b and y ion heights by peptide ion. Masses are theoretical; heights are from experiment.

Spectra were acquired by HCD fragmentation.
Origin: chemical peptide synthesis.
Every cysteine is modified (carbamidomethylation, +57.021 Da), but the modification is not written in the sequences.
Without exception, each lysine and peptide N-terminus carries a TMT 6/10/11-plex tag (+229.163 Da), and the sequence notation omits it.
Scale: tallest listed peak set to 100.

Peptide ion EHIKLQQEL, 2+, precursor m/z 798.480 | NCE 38
132.102 / 5% [y1]
359.213 / 65% [b1]
389.203 / 3% [y3]
483.810 / 87% [b4^2]
496.272 / 75% [b2]
540.352 / 62% [b5^2]
604.382 / 100% [b6^2]
609.356 / 42% [b3]
619.377 / 7% [y8^2]
668.411 / 67% [b7^2]
732.932 / 58% [b8^2]
966.614 / 10% [b4]
987.604 / 46% [y6]
1079.698 / 7% [b5]
1100.688 / 19% [y7]
1207.756 / 7% [b6]
1237.747 / 18% [y8]

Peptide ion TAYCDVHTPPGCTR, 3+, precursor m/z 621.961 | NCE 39
175.119 / 8% [y1]
276.167 / 1% [y2]
295.639 / 6% [y5^2]
331.218 / 6% [b1]
344.166 / 10% [y6^2]
402.255 / 17% [b2]
493.219 / 5% [y4]
538.755 / 10% [b7^2]
565.318 / 15% [b3]
589.279 / 7% [b8^2]
590.271 / 28% [y5]
687.324 / 93% [y6]
725.349 / 6% [b4]
788.372 / 24% [y7]
840.376 / 100% [b5]
845.382 / 1% [b13^2]
925.431 / 6% [y8]
939.444 / 36% [b6]
1076.503 / 1% [b7]

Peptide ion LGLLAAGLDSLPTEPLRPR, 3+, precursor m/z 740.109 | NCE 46
175.119 / 14% [y1]
271.182 / 1% [y4^2]
272.172 / 25% [y2]
319.708 / 23% [y5^2]
343.254 / 20% [b1]
384.230 / 2% [y6^2]
400.276 / 42% [b2]
428.273 / 2% [y3]
434.754 / 2% [y7^2]
483.280 / 21% [y8^2]
513.360 / 91% [b3]
539.822 / 2% [y9^2]
541.357 / 2% [y4]
583.338 / 4% [y10^2]
626.444 / 100% [b4]
638.410 / 25% [y5]
697.481 / 88% [b5]
767.452 / 4% [y6]
768.518 / 32% [b6]
825.540 / 61% [b7]
868.500 / 7% [y7]
938.624 / 6% [b8]
965.553 / 22% [y8]
1053.651 / 19% [b9]
1078.637 / 1% [y9]
1140.683 / 4% [b10]
1165.669 / 3% [y10]

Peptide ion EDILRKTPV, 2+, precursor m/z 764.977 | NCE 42
215.139 / 23% [y2]
316.187 / 4% [y3]
359.213 / 23% [b1]
428.758 / 3% [b5^2]
471.819 / 14% [y6^2]
474.240 / 100% [b2]
528.361 / 27% [y7^2]
585.874 / 14% [y8^2]
587.324 / 32% [b3]
657.911 / 7% [b7^2]
673.445 / 14% [y4]
700.408 / 23% [b4]
856.509 / 18% [b5]
942.630 / 6% [y6]
1055.714 / 19% [y7]
1170.741 / 6% [y8]

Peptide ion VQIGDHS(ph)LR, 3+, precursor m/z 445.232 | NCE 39
175.119 / 29% [y1]
288.203 / 19% [y2]
296.634 / 10% [y4^2]
329.239 / 72% [b1]
354.147 / 1% [y5^2]
382.658 / 2% [y6^2]
440.248 / 2% [b6^2]
455.201 / 2% [y3]
457.297 / 100% [b2]
570.381 / 5% [b3]
627.403 / 6% [b4]
742.430 / 17% [b5]

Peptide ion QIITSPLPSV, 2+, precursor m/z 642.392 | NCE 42
118.086 / 3% [y1]
205.118 / 41% [y2]
302.171 / 93% [y3]
358.229 / 83% [b1]
471.313 / 100% [b2]
584.397 / 57% [b3]
685.445 / 44% [b4]
772.477 / 46% [b5]
869.529 / 3% [b6]
982.613 / 7% [b7]

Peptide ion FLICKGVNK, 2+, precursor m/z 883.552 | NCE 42
376.276 / 28% [y1]
377.239 / 89% [b1]
490.319 / 100% [y2]
589.387 / 7% [y3]
603.407 / 33% [b3]
638.894 / 5% [y7^2]
646.409 / 35% [y4]
763.437 / 14% [b4]
1003.666 / 8% [y5]
1120.695 / 11% [b5]
1163.697 / 13% [y6]
1177.717 / 10% [b6]
1276.781 / 13% [y7]
1389.865 / 7% [y8]

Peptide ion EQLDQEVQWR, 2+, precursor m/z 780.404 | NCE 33
175.119 / 63% [y1]
359.213 / 59% [b1]
361.198 / 16% [y2]
487.271 / 46% [b2]
489.257 / 15% [y3]
588.325 / 42% [y4]
600.355 / 27% [b3]
715.382 / 100% [b4]
717.368 / 8% [y5]
843.441 / 25% [b5]
845.426 / 90% [y6]
960.453 / 18% [y7]
972.484 / 56% [b6]
1071.552 / 25% [b7]
1073.537 / 14% [y8]
1199.611 / 17% [b8]
1201.596 / 17% [y9]
1385.690 / 6% [b9]

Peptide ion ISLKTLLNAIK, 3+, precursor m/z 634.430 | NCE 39
343.254 / 32% [b1]
376.276 / 65% [y1]
430.286 / 10% [b2]
450.818 / 25% [b4^2]
489.360 / 38% [y2]
501.342 / 57% [b5^2]
543.370 / 10% [b3]
557.884 / 100% [b6^2]
560.397 / 40% [y3]
614.426 / 72% [b7^2]
671.447 / 74% [b8^2]
674.440 / 68% [y4]
679.960 / 16% [y8^2]
706.966 / 60% [b9^2]
736.502 / 7% [y9^2]
763.508 / 21% [b10^2]
780.018 / 51% [y10^2]
787.524 / 38% [y5]
900.608 / 15% [y6]
1001.656 / 16% [y7]
1114.760 / 4% [b6]

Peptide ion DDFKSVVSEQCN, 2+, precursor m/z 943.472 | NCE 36
133.061 / 7% [y1]
293.091 / 33% [y2]
345.197 / 31% [b1]
421.150 / 7% [y3]
460.224 / 76% [b2]
575.829 / 100% [b6^2]
607.292 / 11% [b3]
625.363 / 85% [b7^2]
668.879 / 46% [b8^2]
733.401 / 72% [b9^2]
797.430 / 50% [b10^2]
877.445 / 10% [b11^2]
964.550 / 15% [b4]
1051.582 / 12% [b5]
1150.651 / 13% [b6]
1249.719 / 9% [b7]
1336.751 / 2% [b8]
1426.720 / 2% [y10]
1465.794 / 4% [b9]

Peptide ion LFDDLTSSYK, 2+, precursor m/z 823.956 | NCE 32
343.254 / 62% [b1]
376.276 / 43% [y1]
490.323 / 23% [b2]
539.339 / 21% [y2]
605.350 / 80% [b3]
626.371 / 23% [y3]
713.403 / 34% [y4]
720.377 / 100% [b4]
814.451 / 43% [y5]
833.461 / 24% [b5]
927.535 / 68% [y6]
934.508 / 20% [b6]
1021.540 / 10% [b7]
1042.562 / 58% [y7]
1108.572 / 11% [b8]
1157.589 / 23% [y8]
1271.636 / 8% [b9]
1304.657 / 47% [y9]

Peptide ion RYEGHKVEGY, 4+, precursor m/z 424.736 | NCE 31
182.081 / 34% [y1]
239.103 / 16% [y2]
291.491 / 27% [b5^3]
339.692 / 6% [b3^2]
340.189 / 3% [y7^3]
368.203 / 10% [b4^2]
386.271 / 2% [b1]
410.577 / 100% [b6^3]
436.732 / 26% [b5^2]
443.599 / 35% [b7^3]
486.614 / 49% [b8^3]
505.621 / 34% [b9^3]
615.361 / 5% [b6^2]
735.399 / 2% [b4]
872.458 / 3% [b5]

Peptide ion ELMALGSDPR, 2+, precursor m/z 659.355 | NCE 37
175.119 / 18% [y1]
272.172 / 100% [y2]
359.213 / 13% [b1]
472.297 / 12% [b2]
603.337 / 15% [b3]
674.374 / 16% [b4]
787.459 / 7% [b5]
844.480 / 3% [b6]
931.512 / 2% [b7]
1046.539 / 19% [b8]